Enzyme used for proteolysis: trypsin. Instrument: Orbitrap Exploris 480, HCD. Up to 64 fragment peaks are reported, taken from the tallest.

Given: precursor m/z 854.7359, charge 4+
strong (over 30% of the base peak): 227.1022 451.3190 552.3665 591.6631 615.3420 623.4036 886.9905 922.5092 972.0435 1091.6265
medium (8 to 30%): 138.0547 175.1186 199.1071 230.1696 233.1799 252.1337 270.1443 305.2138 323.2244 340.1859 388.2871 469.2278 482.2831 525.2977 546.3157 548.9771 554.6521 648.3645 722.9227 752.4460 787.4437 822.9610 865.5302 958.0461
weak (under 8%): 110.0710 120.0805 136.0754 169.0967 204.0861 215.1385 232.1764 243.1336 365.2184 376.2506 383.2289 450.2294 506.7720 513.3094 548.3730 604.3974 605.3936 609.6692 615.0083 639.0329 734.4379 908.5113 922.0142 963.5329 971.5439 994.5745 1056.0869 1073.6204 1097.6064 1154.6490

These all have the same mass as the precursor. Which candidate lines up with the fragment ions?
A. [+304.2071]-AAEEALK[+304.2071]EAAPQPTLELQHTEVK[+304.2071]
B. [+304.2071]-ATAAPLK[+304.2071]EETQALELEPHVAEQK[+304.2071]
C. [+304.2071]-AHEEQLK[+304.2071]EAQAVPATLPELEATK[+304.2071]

C: [+304.2071]-AHEEQLK[+304.2071]EAQAVPATLPELEATK[+304.2071].

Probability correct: 99%
Peak identities: 110.07 immonium H | 169.10 internal PA | 199.11 internal PE-CO | 215.14 internal TL | 227.10 internal PE | 243.13 internal EL | 252.13 internal PAT-H2O | 270.14 internal PAT | 305.21 tag ion | 340.19 internal LPE | 376.25 b1 | 383.23 internal PATL | 450.23 b5^2 | 451.32 y1 | 469.23 internal PELE | 482.28 b7^3 | 506.77 b6^2 | 513.31 b2 | 525.30 b8^3 | 546.32 y7^2 | 548.98 b9^3 | 552.37 y2 | 591.66 b10^3 | 605.39 y3-H2O | 615.34 b11^3 | 623.40 y3 | 648.36 b12^3 | 722.92 b7^2 | 734.44 y4-H2O | 752.45 y4 | 787.44 b8^2 | 822.96 b9^2 | 865.53 y5 | 886.99 b10^2 | 922.51 b11^2 | 963.53 b12-NH3^2 | 972.04 b12^2 | 994.57 y6 | 1056.09 b14^2 | 1073.62 y7-H2O | 1091.63 y7 | 1097.61 b15-H2O^2 | 1154.65 b16-NH3^2